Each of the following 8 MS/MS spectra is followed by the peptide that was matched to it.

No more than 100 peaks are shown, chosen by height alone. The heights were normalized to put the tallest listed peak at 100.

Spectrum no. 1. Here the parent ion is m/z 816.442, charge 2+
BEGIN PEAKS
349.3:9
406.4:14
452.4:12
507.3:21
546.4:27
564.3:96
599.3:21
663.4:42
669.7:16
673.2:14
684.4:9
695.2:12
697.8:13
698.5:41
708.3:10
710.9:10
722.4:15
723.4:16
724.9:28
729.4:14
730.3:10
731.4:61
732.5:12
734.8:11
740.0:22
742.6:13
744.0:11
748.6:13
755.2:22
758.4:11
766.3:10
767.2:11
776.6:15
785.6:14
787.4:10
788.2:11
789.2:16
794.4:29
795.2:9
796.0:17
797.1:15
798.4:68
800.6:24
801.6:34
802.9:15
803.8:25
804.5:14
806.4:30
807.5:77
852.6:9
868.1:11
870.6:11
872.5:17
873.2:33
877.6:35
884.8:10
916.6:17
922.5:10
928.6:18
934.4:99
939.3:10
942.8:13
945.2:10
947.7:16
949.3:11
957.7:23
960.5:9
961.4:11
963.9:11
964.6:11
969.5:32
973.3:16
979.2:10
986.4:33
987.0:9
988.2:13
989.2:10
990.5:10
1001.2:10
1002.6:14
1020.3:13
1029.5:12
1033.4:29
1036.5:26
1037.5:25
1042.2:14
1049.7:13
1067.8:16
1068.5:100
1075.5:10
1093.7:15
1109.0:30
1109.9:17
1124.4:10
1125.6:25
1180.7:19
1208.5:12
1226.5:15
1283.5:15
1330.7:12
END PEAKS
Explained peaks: 349.3 is y3, 406.4 is y4, 452.4 is b5, 507.3 is y5, 564.3 is y6, 599.3 is b6, 663.4 is y7, 698.5 is b7, 731.4 is y15++, 807.5 is parent-H2O++, 870.6 is b9, 877.6 is y9, 934.4 is y10, 969.5 is b10, 1033.4 is y11, 1068.5 is b11, 1125.6 is b12, 1180.7 is y12, 1226.5 is b13
First choice: GLPLAFVGDVVGTGSSR
Probability: 0.99

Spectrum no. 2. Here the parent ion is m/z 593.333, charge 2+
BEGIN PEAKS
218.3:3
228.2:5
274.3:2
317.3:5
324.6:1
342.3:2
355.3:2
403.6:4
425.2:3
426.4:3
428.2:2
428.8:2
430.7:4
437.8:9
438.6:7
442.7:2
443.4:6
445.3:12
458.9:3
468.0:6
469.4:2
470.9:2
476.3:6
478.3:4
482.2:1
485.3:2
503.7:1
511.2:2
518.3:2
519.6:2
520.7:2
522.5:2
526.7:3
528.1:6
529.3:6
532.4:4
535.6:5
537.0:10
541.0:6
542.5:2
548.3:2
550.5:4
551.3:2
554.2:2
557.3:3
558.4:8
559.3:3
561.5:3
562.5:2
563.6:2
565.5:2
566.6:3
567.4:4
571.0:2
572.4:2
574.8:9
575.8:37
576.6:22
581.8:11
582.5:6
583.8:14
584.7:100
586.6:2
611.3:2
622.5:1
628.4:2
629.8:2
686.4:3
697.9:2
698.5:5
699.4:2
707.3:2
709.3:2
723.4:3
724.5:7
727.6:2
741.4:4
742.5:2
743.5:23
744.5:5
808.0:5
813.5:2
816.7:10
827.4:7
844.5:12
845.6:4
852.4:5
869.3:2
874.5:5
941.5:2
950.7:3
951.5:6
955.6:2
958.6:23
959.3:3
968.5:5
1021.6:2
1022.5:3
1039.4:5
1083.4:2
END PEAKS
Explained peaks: 218.3 is y2, 228.2 is b2, 317.3 is y3, 342.3 is b3, 425.2 is b4-H2O, 443.4 is b4, 445.3 is y4, 537.0 is y10++, 558.4 is y5, 559.3 is y5 isotope, 584.7 is parent-H2O++, 628.4 is b6, 686.4 is y6, 723.4 is b7-H2O, 724.5 is b7-NH3, 741.4 is b7, 742.5 is b7 isotope, 743.5 is y7, 744.5 is y7 isotope, 844.5 is y8, 845.6 is y8 isotope, 852.4 is b8-NH3, 941.5 is y9-NH3, 951.5 is b9-NH3, 958.6 is y9, 968.5 is b9, 1022.5 is b10-NH3
First choice: INNTGQIQVAK
Probability: 0.99

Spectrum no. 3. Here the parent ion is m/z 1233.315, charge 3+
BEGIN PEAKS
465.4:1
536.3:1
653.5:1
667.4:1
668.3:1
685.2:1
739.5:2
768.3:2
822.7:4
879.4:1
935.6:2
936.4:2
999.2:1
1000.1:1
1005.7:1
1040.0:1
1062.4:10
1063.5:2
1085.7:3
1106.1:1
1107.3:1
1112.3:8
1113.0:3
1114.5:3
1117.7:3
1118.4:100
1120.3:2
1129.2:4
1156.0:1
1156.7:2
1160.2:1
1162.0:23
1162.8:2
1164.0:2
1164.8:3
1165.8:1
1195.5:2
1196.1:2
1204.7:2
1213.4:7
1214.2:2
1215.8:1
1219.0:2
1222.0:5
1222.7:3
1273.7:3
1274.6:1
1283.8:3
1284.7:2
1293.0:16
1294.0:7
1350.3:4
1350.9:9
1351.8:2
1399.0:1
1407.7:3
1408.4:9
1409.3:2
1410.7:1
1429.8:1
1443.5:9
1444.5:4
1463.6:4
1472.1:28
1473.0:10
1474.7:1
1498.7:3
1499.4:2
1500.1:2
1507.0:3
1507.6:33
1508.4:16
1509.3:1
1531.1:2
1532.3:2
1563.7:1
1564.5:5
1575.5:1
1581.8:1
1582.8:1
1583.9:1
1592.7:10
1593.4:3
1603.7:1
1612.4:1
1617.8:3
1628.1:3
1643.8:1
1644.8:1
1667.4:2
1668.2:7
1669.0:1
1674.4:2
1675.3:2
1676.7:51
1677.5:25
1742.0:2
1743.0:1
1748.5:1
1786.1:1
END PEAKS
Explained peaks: 822.7 is y16++, 935.6 is y18++, 1062.4 is y32+++, 1114.5 is b12, 1118.4 is y34+++, 1162.0 is y35+++, 1195.5 is y36+++, 1213.4 is b24++, 1273.7 is y13, 1274.6 is y13 isotope, 1283.8 is y25-H2O++, 1293.0 is y25++, 1350.3 is y26++, 1407.7 is y27++, 1443.5 is y28++, 1472.1 is y29++, 1507.6 is y30++, 1592.7 is y32++, 1628.1 is y33++, 1667.4 is y34-H2O++, 1674.4 is b34++, 1676.7 is y34++
First choice: NTMPAGIAGADDEKASGIELIITRPLGGAQLTANFGK
Probability: 0.99

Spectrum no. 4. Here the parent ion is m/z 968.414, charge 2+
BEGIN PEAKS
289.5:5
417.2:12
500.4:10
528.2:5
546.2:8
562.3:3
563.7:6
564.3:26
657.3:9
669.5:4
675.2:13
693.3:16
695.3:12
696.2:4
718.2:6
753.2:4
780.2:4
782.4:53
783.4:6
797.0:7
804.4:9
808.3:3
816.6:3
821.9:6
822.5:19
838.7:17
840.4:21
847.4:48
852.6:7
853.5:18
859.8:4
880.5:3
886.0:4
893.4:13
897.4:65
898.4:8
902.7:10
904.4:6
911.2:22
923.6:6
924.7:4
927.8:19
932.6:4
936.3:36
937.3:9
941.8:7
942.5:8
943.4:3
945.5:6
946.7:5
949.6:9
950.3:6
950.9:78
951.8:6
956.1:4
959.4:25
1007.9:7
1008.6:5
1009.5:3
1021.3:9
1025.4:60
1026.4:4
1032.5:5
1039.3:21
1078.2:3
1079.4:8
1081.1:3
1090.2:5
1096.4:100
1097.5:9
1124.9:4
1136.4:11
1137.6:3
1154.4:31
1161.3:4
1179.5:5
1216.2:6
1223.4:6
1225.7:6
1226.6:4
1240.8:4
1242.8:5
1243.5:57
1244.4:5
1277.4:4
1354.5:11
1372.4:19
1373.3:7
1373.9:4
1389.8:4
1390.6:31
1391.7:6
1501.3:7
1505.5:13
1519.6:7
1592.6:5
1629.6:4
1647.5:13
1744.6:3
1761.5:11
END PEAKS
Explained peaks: 417.2 is y3, 528.2 is b5-H2O, 564.3 is y4, 675.2 is b6-H2O, 693.3 is b6, 695.3 is y5, 696.2 is y5 isotope, 753.2 is y12++, 782.4 is y6, 783.4 is y6 isotope, 797.0 is y13++, 840.4 is b7, 847.4 is y14++, 893.4 is b8-H2O, 897.4 is y7, 898.4 is y7 isotope, 911.2 is b8, 959.4 is parent-H2O++, 1021.3 is b9-H2O, 1025.4 is y8, 1026.4 is y8 isotope, 1039.3 is b9, 1079.4 is y9-NH3, 1096.4 is y9, 1097.5 is y9 isotope, 1136.4 is b10-H2O, 1154.4 is b10, 1223.4 is b11-H2O, 1243.5 is y10, 1244.4 is y10 isotope, 1354.5 is b12-H2O, 1372.4 is b12, 1373.3 is b12 isotope, 1390.6 is y11, 1391.7 is y11 isotope, 1505.5 is y12, 1519.6 is b13, 1592.6 is y13, 1629.6 is b14-H2O, 1647.5 is b14, 1744.6 is b15-NH3, 1761.5 is b15
First choice: LETSDFFAQDSMM[Oxidation]QNR
Probability: 0.98

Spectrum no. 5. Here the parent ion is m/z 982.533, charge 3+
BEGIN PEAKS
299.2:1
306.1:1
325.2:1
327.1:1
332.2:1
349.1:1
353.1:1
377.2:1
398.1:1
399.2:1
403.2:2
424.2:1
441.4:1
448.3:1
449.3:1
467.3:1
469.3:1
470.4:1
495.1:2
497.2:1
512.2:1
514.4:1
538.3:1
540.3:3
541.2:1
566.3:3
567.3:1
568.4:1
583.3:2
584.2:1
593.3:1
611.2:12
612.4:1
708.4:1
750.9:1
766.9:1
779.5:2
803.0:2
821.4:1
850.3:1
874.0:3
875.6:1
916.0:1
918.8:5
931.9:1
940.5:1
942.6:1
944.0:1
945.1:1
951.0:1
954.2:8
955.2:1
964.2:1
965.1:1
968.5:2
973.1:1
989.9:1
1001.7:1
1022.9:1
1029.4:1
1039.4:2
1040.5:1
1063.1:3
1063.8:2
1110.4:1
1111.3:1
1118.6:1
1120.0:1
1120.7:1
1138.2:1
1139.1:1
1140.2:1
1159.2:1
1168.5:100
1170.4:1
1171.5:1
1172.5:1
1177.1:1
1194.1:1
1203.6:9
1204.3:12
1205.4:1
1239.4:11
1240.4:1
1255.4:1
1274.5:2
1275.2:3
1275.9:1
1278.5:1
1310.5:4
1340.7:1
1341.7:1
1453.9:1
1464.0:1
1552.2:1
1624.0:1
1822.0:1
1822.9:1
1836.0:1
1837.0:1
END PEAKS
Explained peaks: 540.3 is b5, 541.2 is b5 isotope, 583.3 is a6, 611.2 is b6, 612.4 is b6 isotope, 874.0 is y27+++, 918.8 is y18++, 954.2 is y19++, 1039.4 is b10, 1040.5 is b10 isotope, 1063.1 is y21++, 1168.5 is y23++, 1203.6 is y24++, 1239.4 is y25++, 1275.2 is y26++, 1310.5 is y27++
First choice: YYAAAAPIFAAPDAVLSDLGLLLDGKPGR
Probability: 0.90

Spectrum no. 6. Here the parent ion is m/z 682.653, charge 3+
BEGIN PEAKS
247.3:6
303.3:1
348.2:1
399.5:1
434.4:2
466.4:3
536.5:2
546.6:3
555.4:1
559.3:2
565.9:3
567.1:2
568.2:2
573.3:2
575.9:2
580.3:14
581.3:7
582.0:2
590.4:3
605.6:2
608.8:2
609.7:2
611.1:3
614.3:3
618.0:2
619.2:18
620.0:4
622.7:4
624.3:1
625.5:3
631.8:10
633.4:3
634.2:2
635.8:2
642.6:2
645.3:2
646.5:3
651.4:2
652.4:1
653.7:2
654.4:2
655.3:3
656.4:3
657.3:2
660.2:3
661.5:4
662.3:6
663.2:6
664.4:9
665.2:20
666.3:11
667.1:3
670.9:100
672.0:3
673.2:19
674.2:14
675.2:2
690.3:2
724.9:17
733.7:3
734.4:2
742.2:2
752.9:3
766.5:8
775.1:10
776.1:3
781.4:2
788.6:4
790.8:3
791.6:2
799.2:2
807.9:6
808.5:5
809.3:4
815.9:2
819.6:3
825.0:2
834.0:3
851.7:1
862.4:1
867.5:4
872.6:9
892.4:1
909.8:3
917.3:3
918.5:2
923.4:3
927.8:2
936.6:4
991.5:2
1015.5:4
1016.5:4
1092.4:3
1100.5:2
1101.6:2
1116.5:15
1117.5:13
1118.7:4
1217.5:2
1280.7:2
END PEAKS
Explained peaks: 466.4 is y3, 580.3 is y4, 614.3 is y11++, 631.8 is b12-H2O++, 673.2 is b6-NH3, 724.9 is b14-H2O++, 766.5 is y6, 819.6 is b7, 867.5 is y7, 872.6 is b16++, 1092.4 is b10
First choice: IGIDYQEGDTSTSVNYQR
Probability: 0.90

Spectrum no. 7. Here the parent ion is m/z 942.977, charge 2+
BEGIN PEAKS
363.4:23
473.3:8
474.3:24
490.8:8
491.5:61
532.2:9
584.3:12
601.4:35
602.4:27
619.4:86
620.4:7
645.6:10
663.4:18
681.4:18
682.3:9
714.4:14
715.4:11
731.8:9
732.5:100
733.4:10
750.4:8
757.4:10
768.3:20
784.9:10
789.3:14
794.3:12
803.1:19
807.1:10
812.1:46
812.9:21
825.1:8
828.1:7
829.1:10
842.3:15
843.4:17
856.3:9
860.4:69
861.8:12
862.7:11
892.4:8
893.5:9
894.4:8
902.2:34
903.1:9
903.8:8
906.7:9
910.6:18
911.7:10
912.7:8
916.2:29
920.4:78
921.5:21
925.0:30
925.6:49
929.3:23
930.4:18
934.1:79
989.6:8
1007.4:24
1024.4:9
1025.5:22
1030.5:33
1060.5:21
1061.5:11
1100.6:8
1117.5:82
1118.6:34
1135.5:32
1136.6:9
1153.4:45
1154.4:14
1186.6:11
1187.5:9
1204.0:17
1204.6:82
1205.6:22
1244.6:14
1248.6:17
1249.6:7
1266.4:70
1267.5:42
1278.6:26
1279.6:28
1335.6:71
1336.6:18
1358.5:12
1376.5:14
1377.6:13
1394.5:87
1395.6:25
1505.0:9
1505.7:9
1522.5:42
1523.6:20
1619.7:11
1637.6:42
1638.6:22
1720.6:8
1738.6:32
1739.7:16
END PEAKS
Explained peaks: 473.3 is y4-H2O, 532.2 is b5-H2O, 619.4 is y5, 620.4 is y5 isotope, 663.4 is b6-H2O, 681.4 is b6, 682.3 is b6 isotope, 732.5 is y6, 733.4 is y6 isotope, 750.4 is b7-H2O, 768.3 is b7, 807.1 is b8-H2O, 812.1 is y15++, 825.1 is b8, 842.3 is y7-H2O, 843.4 is y7-NH3, 860.4 is y7, 893.5 is y16++, 920.4 is b9-H2O, 921.5 is b9-H2O isotope, 929.3 is y8-H2O, 934.1 is parent-H2O++, 1007.4 is b10-H2O, 1025.5 is b10, 1060.5 is y9, 1061.5 is y9 isotope, 1100.6 is y10-NH3, 1117.5 is y10, 1118.6 is y10 isotope, 1135.5 is b11-H2O, 1136.6 is b11-H2O isotope, 1153.4 is b11, 1154.4 is b11 isotope, 1186.6 is y11-H2O, 1187.5 is y11-H2O isotope, 1204.6 is y11, 1205.6 is y11 isotope, 1248.6 is b12-H2O, 1266.4 is b12, 1267.5 is b12 isotope, 1335.6 is y12, 1336.6 is y12 isotope, 1376.5 is b13-H2O, 1394.5 is b13, 1395.6 is b13 isotope, 1505.7 is b14-NH3, 1522.5 is b14, 1523.6 is b14 isotope, 1619.7 is b15-H2O, 1637.6 is b15, 1638.6 is b15 isotope, 1720.6 is b16-H2O, 1738.6 is b16, 1739.7 is b16 isotope
First choice: VYSSLMSGLSQLQQDTK
Probability: 0.99

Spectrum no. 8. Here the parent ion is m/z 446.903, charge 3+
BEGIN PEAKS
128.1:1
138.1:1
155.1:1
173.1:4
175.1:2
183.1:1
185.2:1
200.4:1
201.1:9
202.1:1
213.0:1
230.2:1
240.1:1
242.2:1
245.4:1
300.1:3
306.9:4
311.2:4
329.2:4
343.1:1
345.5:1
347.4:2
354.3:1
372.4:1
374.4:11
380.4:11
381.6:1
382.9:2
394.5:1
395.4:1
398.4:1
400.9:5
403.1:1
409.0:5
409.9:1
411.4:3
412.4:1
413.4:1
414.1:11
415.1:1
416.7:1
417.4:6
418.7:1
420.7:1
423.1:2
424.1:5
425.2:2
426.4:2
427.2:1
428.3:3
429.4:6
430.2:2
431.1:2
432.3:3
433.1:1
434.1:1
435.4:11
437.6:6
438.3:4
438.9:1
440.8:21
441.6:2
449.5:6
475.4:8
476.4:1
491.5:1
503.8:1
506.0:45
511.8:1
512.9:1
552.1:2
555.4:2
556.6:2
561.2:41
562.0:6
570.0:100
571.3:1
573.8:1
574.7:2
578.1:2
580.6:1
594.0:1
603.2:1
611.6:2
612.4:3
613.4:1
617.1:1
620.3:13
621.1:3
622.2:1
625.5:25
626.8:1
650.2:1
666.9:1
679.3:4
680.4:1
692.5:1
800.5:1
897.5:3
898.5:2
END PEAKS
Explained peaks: 173.1 is a2, 175.1 is y1, 201.1 is b2, 306.9 is y6++, 311.2 is b3-H2O, 374.4 is y11-H2O+++, 380.4 is y11+++, 400.9 is y8++, 414.1 is y12+++, 449.5 is y9++, 475.4 is y5, 476.4 is y5 isotope, 506.0 is y10++, 561.2 is y11-H2O++ or y11-NH3++, 570.0 is y11++, 612.4 is y6, 613.4 is y6 isotope, 620.3 is y12++, 897.5 is y9, 898.5 is y9 isotope
First choice: VTQLPGMHGATAR
Probability: 0.99

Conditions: Organisms in this study: Bathymodiolus thermophilus and Bathymodiolus azoricus. Sample conditions: material: gill tissue. The proteins had been digested by trypsin. Fragment masses are of low resolution, good to about 0.5 m/z.